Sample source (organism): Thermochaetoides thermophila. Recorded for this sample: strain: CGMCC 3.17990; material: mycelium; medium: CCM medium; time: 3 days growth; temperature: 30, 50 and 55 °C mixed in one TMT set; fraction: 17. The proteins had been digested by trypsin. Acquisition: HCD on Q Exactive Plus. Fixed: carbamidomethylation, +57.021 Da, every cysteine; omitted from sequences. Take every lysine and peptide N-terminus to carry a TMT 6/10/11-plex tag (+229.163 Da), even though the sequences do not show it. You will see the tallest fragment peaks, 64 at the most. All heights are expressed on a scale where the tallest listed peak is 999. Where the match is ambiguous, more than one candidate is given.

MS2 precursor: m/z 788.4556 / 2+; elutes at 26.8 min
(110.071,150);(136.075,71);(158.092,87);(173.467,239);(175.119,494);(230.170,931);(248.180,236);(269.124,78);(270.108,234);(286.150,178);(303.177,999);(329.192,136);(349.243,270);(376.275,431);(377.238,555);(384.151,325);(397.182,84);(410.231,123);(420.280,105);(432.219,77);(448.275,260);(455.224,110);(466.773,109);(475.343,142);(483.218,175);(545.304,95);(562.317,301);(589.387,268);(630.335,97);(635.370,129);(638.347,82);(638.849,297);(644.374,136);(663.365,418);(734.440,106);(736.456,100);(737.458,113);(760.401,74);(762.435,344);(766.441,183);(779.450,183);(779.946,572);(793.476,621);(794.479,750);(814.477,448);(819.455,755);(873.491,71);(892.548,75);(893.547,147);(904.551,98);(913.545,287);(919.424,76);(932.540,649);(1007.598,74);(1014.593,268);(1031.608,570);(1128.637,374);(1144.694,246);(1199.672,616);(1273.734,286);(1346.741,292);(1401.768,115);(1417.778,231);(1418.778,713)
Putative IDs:
1. FANTVGIVIEQR [very high]
Mods: only the fixed ones
Monoisotopic mass: 1574.8983 Da
Precursor mass error: -1.1 ppm
Intensity explained: 60%
Backbone bonds with an ion: 11 of 11
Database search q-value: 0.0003
Species: Chaetomium thermophilum
Precursor neutral mass: 1574.897 Da
Stretches of unproven order: none
Fragment matches:
158.092 → y1-NH3
175.119 → y1
230.170 → intact tag
286.150 → y2-NH3
303.177 → y2
349.243 → a1
377.238 → b1
420.280 → a2
432.219 → y3
448.275 → b2
545.304 → y4
562.317 → b3
635.370 → a4
644.374 → y5
663.365 → b4
734.440 → a5
762.435 → b5
779.450 → precursor-H2O^2
779.946 → precursor-NH3^2
814.477 → y7
819.455 → b6
913.545 → y8
932.540 → b7
1014.593 → y9
1031.608 → b8
1128.637 → y10
1144.694 → b9
1199.672 → y11
1273.734 → b10